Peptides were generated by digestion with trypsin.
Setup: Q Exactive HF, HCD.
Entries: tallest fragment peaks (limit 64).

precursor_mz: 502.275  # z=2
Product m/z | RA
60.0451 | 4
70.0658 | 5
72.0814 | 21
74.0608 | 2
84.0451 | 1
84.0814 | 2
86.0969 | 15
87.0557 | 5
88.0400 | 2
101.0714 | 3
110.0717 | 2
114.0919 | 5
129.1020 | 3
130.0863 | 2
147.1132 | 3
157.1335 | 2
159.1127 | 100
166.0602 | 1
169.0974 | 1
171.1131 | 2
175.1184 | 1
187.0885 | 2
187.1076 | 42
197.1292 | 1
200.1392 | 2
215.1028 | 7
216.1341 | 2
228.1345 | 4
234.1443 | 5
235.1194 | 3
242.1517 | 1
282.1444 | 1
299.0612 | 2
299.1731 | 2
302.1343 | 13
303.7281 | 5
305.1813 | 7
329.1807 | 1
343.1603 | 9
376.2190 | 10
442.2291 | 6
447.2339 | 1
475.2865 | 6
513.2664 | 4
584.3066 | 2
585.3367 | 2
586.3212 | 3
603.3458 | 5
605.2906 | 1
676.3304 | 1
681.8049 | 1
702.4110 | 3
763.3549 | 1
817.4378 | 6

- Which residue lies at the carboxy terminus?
  Lysine, K.

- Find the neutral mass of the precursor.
  (m/z − 1.00728) × 2 = 1002.535 Da.

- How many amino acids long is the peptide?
  It has 10 residues.

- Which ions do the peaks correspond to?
  147.1132	y1
234.1443	y2
305.1813	y3
376.2190	y4
475.2865	y5
603.3458	y6
702.4110	y7
817.4378	y8
187.1076	b2
302.1343	b3
129.1020	y1-H2O
130.0863	y1-NH3
216.1341	y2-H2O
585.3367	y6-H2O
586.3212	y6-NH3
169.0974	b2-H2O
60.0451	a1
159.1127	a2
171.1131	int(VA)
200.1392	int(VQ-CO)
215.1028	int(VD)
228.1345	int(VQ)
299.1731	int(QVA)
343.1603	int(DVQ)
442.2291	int(VDVQ)
72.0814	immonium V
84.0451	immonium Q-NH3
84.0814	immonium K-NH3
88.0400	immonium D
101.0714	immonium Q

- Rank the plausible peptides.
  * SVDVQVAASK (prob. 0.99)
Likely also present: AGISASEVDR (2+, m/z 502.75): y1 175.1184, b3 242.1517, b4 329.1807, y5 605.2906, y7 763.3549